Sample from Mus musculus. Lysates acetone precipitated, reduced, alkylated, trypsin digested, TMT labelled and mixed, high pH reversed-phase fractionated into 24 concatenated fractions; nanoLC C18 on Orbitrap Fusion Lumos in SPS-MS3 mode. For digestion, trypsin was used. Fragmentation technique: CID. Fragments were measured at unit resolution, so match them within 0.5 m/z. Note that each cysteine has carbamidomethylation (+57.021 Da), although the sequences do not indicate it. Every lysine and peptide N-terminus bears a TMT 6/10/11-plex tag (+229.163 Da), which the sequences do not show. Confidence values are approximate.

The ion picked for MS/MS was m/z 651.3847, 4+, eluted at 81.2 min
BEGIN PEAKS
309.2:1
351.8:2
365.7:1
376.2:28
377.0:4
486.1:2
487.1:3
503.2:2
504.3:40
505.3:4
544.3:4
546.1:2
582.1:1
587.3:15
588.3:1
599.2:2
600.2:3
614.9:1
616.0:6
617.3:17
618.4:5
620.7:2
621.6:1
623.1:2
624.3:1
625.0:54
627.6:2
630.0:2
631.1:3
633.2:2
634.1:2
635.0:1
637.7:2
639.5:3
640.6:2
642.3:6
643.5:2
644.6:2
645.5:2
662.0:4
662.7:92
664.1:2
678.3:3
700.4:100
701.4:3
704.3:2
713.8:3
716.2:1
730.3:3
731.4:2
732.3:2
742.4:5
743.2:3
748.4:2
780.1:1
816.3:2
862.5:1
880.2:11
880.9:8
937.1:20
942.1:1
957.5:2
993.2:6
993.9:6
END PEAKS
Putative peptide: KDPQGNGTVAGFELLLQK
Assignment confidence: firm
Modified residues: only the fixed ones; Precursor error: -0.1 ppm; Share of listed intensity explained: 31%; Protein: Growth arrest-specific protein 7 (Gas7, Q60780); Protein positions: 154-171; Taxon: Mus musculus; Measured neutral mass: 2601.510 Da; Order taken from the database: P3-V9, F12-E13
Annotation: 504.3: y_2, 376.2: y_1, 937.1: b_14²⁺, 617.3: y_3, 587.3: b_1, 880.2: b_13²⁺, 618.4: y_3 13C, 742.4: b_11²⁺, 505.3: y_2 13C, 377.0: y_1 13C, 678.3: b_9²⁺, 730.3: y_4, 713.8: b_10²⁺, 351.8: b_2²⁺, 588.3: b_1 13C